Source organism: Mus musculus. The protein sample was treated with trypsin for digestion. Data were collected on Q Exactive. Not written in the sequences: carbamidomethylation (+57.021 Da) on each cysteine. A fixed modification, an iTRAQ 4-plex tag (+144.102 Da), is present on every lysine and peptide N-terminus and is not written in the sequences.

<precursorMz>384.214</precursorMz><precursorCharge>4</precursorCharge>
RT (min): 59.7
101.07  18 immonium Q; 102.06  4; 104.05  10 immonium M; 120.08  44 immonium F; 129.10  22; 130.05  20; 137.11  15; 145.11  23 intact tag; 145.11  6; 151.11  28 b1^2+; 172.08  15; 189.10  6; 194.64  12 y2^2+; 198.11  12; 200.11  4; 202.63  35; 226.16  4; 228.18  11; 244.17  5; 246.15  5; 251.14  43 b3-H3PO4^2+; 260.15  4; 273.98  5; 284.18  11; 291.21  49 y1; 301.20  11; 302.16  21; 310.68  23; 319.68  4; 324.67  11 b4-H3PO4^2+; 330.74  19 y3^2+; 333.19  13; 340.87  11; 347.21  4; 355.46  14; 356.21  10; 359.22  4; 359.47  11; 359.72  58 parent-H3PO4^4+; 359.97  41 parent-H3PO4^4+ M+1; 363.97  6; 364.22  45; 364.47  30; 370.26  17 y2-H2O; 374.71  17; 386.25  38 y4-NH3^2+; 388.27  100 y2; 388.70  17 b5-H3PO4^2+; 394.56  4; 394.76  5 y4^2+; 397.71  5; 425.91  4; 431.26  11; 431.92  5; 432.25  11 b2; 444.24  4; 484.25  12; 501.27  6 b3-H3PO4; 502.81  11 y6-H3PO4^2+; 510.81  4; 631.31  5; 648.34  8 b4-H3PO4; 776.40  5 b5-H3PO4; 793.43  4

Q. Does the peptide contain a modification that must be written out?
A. Yes, modified as follows: phosphorylation on S3.

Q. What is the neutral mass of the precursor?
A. 1532.827 Da, i.e. (m/z − 1.00728) × 4.

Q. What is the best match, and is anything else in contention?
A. RMS(+79.97)FQKPK (prob. 99%)

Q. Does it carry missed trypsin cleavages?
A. 1 skipped, after R1.

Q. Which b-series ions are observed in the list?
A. b1 and b2.

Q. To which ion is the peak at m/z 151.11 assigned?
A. m/z 151.11 is b1^2+: the first residue (R), charge 2+.